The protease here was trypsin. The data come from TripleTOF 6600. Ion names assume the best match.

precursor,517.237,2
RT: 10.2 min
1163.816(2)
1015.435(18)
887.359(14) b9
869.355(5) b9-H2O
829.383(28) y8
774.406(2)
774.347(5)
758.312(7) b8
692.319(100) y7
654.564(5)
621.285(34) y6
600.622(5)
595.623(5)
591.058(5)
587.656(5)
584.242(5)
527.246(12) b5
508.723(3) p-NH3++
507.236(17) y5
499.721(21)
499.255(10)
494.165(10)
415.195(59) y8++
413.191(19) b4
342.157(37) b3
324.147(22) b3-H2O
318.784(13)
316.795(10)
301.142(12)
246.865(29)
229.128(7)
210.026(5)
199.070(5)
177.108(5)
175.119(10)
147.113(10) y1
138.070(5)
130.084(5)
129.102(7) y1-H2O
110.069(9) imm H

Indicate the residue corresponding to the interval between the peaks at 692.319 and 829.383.
The spacing comes out at 137.064. That corresponds to histidine (H), residue mass 137.059.

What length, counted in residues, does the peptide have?
Residue count: 10.

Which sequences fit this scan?
1. GFHANGSSEK (prob. 0.99)

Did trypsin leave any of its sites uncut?
None were missed.

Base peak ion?
That's y7 at m/z 692.319, in other words the last 7 residues (ANGSSEK), charge 1+.

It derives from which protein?
Bifunctional dTDP-4-dehydrorhamnose 3,5-epimerase/dTDP-4-dehydrorhamnose reductase (CEY00_Acc15733, A0A2R6QNI0), residues 2 to 11.